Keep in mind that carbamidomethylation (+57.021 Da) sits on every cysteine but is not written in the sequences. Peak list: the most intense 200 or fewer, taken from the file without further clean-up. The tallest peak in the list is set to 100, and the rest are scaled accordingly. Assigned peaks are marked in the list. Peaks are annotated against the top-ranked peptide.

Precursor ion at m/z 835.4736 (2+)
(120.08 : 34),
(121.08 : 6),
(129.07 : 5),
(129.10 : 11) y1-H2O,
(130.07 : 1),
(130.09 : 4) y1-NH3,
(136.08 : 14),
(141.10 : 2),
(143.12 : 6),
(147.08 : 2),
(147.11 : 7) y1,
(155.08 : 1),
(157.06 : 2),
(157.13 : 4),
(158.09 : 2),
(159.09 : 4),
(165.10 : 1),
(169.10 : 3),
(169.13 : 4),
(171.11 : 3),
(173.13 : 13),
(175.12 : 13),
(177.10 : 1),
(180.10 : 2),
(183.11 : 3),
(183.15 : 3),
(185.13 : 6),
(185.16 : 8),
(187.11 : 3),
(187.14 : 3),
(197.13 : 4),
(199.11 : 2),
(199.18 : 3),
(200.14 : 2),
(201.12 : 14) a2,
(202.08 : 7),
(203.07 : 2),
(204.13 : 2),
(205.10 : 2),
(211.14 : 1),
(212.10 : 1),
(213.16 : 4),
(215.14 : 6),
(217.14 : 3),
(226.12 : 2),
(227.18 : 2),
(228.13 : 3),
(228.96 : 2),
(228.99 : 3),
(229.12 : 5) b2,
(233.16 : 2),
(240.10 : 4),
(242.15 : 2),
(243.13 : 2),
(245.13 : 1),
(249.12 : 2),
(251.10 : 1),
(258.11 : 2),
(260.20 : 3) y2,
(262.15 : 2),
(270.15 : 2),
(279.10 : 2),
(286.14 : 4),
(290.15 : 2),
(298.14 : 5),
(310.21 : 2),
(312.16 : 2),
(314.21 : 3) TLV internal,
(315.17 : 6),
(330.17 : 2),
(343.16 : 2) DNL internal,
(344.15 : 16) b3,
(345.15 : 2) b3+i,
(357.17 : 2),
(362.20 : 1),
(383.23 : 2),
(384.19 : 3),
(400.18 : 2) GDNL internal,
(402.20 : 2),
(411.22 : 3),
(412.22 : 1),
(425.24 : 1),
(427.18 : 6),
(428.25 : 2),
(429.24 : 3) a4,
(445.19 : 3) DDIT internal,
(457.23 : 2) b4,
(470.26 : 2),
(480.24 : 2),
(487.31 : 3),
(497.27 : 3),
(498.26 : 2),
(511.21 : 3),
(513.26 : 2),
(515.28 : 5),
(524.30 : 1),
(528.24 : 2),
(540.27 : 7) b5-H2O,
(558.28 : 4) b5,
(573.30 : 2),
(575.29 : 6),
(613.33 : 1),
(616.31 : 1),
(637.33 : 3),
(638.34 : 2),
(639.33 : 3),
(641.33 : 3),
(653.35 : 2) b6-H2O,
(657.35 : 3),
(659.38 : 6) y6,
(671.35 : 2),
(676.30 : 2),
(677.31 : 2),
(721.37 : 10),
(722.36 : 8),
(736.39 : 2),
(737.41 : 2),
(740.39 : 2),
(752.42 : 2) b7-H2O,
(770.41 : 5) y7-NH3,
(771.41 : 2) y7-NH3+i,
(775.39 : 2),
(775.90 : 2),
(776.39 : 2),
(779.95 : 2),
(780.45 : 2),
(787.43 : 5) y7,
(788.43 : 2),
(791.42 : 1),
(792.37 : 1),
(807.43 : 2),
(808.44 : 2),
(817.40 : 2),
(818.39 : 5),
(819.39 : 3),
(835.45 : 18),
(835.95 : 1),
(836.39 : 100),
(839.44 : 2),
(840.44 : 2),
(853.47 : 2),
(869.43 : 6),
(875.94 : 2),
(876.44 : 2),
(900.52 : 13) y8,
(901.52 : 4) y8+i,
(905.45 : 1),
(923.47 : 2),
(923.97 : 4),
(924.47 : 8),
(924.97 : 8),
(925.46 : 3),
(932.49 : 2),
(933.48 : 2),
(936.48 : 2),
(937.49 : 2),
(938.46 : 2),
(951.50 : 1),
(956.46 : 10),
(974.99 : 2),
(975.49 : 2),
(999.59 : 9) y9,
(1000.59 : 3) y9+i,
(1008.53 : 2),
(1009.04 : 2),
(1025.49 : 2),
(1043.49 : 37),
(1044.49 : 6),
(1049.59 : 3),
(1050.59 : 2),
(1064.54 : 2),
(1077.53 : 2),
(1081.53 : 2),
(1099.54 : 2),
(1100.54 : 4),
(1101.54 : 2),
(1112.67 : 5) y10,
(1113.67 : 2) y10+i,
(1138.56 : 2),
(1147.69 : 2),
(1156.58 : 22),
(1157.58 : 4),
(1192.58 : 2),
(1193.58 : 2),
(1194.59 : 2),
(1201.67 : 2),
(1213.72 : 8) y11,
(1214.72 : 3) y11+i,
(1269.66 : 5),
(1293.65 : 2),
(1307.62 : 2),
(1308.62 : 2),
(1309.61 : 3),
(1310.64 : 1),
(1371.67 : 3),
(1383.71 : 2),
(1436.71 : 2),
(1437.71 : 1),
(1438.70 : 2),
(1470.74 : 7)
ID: IDDITLVIQGDNLIK [99%]
Mods: none
Calculated monoisotopic mass: 1668.9298 Da
Bonds covered: 10 of 14
Order not shown by the fragments: I1-D2, G10-L13

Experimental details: Sample conditions: organism: Metallosphaera javensis; material: whole cells; treatment: none (host monoculture). Digestion was done with trypsin. These are HCD spectra acquired on Orbitrap Exploris 480.